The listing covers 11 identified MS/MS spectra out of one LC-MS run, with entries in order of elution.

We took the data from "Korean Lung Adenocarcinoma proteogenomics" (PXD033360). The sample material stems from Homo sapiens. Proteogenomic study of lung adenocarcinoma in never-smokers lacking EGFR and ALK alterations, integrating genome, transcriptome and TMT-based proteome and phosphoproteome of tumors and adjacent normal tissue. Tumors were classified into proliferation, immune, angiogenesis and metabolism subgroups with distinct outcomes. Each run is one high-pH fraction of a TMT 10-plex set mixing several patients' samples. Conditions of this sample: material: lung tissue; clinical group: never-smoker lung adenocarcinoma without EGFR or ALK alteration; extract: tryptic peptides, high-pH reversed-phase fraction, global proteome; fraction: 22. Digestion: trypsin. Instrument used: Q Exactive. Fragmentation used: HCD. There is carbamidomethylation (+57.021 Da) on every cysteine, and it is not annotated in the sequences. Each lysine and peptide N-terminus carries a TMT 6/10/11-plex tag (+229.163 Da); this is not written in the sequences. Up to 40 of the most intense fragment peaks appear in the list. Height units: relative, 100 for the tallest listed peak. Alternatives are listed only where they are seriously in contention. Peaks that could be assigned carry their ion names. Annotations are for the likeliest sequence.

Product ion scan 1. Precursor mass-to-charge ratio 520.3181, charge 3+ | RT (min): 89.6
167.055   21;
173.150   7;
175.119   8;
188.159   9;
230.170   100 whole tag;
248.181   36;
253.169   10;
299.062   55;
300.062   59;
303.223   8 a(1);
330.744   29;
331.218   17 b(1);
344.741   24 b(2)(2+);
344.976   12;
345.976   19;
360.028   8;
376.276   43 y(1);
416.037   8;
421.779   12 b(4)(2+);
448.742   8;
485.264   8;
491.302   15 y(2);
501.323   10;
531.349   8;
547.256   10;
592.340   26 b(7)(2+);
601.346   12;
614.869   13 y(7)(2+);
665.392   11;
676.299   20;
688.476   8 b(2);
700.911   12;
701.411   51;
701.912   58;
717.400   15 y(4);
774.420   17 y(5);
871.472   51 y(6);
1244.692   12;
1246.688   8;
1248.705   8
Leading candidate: TKPGPEDK, probability 0.99
PTMs: only the fixed ones | Chemical formula: C61[13C]12H122N13[15N]3O20 | Mass error: -0.7 ppm | Backbone bonds with an ion: 6 of 7 | Protein match: Folate receptor beta (FOLR2, P14207)

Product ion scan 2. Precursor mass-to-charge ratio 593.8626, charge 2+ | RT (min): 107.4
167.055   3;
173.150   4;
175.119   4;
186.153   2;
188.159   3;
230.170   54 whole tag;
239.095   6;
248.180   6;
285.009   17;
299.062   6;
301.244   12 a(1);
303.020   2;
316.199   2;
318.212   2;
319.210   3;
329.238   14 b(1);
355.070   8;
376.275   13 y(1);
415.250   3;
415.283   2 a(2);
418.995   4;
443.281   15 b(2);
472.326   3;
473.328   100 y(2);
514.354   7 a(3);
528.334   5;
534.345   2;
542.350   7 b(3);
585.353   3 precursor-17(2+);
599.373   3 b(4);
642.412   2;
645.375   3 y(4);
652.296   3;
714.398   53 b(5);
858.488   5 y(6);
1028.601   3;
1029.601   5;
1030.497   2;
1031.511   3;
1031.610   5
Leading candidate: VNVGDPK, probability 0.99
PTMs: only the fixed ones | Chemical formula: C47[13C]8H93N11[15N]2O15 | Mass error: -1.4 ppm | Backbone bonds with an ion: 6 of 6 | Protein match: Complement C2 (C2, P06681)

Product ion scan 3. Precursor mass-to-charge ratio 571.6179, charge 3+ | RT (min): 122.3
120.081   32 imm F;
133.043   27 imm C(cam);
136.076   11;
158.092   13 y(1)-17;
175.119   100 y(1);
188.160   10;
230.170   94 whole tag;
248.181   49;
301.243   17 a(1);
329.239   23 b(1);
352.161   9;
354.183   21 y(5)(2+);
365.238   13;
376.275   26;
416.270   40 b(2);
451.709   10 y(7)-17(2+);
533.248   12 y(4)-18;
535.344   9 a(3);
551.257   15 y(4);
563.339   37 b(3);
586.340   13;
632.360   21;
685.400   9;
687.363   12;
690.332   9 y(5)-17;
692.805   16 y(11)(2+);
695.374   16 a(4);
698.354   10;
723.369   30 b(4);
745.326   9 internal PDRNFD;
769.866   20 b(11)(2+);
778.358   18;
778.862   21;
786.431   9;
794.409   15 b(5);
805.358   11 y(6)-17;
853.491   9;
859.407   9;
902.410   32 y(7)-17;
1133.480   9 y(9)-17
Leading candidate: VSFCAPDRNFDR, probability 0.99
PTMs: only the fixed ones | Chemical formula: C71[13C]4H114N21[15N]O22S | Mass error: +0.9 ppm | Backbone bonds with an ion: 8 of 11 | Protein match: Protein numb homolog (NUMB, P49757)

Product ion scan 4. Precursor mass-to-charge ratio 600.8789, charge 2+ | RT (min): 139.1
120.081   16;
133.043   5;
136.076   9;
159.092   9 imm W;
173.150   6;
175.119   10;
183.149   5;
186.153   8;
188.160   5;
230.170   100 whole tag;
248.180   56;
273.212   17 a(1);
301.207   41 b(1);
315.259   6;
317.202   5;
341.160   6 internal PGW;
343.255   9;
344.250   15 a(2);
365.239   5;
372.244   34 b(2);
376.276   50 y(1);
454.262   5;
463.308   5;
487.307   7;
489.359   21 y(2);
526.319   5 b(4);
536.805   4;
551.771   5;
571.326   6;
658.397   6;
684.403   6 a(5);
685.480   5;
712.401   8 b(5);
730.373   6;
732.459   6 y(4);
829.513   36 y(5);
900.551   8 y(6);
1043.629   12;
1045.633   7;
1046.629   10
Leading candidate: AAPGWLK, probability 0.99
PTMs: only the fixed ones | Chemical formula: C52[13C]8H95N11[15N]2O12 | Mass error: +0.0 ppm | Backbone bonds with an ion: 6 of 6 | Protein match: SAYSvFN domain-containing protein 1 (SAYSD1, Q9NPB0)

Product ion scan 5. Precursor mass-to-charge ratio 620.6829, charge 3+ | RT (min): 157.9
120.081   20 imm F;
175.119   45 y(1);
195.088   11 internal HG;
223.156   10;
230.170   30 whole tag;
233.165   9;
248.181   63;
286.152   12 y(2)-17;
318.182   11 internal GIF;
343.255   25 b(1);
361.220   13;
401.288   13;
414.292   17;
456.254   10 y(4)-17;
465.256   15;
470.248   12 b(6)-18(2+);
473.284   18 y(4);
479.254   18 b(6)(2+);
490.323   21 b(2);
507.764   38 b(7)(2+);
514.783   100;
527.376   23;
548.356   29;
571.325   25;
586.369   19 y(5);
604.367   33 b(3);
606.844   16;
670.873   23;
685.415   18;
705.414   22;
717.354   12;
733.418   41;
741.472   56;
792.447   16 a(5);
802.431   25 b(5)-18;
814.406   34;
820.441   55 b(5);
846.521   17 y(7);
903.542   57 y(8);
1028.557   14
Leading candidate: LFNESHGIFLGLQR, probability 0.99
PTMs: only the fixed ones | Chemical formula: C83[13C]4H135N22[15N]O22 | Mass error: +0.7 ppm | Backbone bonds with an ion: 9 of 13 | Protein match: Nuclear pore complex protein Nup85 (NUP85, Q9BW27)

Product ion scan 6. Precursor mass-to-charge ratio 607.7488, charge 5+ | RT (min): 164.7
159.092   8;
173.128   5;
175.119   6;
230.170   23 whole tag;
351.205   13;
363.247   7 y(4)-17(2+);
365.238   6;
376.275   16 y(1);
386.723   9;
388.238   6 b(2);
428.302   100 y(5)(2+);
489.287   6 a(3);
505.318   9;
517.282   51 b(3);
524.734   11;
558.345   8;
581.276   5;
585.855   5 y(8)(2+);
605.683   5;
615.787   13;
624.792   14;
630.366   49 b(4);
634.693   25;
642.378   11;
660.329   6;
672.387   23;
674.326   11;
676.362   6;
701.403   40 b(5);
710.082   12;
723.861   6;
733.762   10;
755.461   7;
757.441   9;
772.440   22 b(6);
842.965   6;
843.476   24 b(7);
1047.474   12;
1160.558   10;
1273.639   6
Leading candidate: SAELAAALLSIYM[Oxidation]ERAEDLPLRK, probability 0.90
PTMs: oxidation on M13 | Chemical formula: C129[13C]8H230N32[15N]2O40S | Mass error: +4.5 ppm | Backbone bonds with an ion: 9 of 22 | Protein match: Extended synaptotagmin-1 (ESYT1, Q9BSJ8)

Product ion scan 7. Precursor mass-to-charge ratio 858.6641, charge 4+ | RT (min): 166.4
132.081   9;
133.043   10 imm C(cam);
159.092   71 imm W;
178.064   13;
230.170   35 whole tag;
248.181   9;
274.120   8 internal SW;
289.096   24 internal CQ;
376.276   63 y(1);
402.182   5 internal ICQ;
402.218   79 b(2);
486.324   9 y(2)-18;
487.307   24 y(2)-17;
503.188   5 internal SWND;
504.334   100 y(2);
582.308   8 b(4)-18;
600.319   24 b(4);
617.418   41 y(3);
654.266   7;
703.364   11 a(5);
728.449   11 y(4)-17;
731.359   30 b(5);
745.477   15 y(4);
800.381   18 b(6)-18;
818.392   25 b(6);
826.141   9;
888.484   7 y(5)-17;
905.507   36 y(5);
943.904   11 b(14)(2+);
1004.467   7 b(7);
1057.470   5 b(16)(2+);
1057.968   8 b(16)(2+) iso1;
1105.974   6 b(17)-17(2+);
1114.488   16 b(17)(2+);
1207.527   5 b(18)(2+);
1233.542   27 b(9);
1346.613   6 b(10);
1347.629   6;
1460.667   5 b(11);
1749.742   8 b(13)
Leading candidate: GDPTMSWNDINCEHLNNWICQIQK, probability 0.99
PTMs: only the fixed ones | Chemical formula: C142[13C]8H229N39[15N]2O45S3 | Mass error: +0.3 ppm | Backbone bonds with an ion: 18 of 23 | Protein match: Macrophage mannose receptor 1 (MRC1, P22897)

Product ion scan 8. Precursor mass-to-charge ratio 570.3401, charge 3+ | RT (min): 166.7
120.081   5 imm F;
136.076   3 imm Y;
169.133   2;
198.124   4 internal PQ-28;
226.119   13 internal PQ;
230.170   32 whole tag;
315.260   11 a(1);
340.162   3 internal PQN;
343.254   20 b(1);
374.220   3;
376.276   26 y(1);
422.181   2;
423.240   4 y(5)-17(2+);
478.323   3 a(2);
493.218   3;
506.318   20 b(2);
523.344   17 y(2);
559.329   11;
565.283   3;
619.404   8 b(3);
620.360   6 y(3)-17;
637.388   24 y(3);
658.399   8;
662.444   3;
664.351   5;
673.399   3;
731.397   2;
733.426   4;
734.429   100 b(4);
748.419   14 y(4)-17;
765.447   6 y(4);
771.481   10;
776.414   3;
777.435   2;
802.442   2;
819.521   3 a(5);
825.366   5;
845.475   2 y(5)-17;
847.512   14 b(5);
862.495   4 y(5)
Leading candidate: IYLDLPQNFK, probability 0.99
PTMs: only the fixed ones | Chemical formula: C76[13C]8H131N15[15N]2O20 | Mass error: +1.1 ppm | Backbone bonds with an ion: 9 of 9 | Protein match: E3 ubiquitin-protein ligase RNF14 (RNF14, Q9UBS8)

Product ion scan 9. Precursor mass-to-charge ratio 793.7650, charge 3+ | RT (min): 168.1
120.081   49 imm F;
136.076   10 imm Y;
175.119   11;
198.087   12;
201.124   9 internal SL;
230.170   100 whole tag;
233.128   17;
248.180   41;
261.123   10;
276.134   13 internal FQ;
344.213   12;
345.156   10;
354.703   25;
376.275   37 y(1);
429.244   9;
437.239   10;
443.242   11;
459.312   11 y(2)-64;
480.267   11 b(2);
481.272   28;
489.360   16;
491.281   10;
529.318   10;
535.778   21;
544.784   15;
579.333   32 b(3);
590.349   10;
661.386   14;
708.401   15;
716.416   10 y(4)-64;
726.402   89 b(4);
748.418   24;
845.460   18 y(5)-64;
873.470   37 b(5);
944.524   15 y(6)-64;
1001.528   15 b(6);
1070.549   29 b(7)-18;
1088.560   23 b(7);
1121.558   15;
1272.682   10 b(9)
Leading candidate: YSVFFQSLAVVEQEM[Oxidation]K, probability 0.90
PTMs: oxidation on M15 | Chemical formula: C104[13C]8H173N21[15N]2O31S | Mass error: +5.6 ppm | Backbone bonds with an ion: 8 of 15 | Protein match: 26S proteasome non-ATPase regulatory subunit 6 (PSMD6, Q15008)

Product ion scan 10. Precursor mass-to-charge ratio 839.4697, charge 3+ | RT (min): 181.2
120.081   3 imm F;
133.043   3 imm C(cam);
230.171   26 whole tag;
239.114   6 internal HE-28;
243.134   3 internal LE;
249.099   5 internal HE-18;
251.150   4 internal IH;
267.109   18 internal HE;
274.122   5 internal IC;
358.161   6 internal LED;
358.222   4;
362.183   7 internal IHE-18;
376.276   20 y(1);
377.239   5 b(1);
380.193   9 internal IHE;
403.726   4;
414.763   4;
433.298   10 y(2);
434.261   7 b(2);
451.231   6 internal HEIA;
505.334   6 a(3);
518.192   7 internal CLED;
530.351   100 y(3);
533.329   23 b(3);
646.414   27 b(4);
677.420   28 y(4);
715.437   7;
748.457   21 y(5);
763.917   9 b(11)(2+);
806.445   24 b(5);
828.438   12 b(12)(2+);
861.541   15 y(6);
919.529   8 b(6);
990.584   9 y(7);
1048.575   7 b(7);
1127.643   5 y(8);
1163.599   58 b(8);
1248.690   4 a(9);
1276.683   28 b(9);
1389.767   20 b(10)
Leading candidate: FGVICLEDLIHEIAFPGK, probability 0.99
PTMs: only the fixed ones | Chemical formula: C112[13C]8H188N24[15N]2O30S | Mass error: -1.7 ppm | Backbone bonds with an ion: 17 of 17 | Protein match: Ribosomal protein uL30-like (RPL7L1, Q6DKI1)

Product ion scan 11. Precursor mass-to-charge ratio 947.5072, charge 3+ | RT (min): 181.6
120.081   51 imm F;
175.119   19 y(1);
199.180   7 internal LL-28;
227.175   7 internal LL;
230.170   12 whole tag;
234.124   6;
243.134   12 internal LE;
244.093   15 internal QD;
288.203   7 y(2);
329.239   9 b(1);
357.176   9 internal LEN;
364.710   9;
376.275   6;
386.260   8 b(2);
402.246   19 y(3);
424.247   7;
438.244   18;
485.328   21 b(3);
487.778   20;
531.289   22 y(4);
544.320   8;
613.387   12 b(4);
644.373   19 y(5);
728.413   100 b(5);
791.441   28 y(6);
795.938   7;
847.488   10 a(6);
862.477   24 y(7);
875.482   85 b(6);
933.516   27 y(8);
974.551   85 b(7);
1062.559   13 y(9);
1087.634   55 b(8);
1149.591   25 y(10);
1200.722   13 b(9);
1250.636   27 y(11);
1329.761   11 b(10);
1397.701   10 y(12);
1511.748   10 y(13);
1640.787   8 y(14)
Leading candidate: VGVQDFVLLENFTSEAAFIENLR, probability 0.99
PTMs: only the fixed ones | Chemical formula: C127[13C]4H203N30[15N]O39 | Mass error: +1.4 ppm | Backbone bonds with an ion: 22 of 22 | Protein match: Unconventional myosin-Ic (MYO1C, O00159)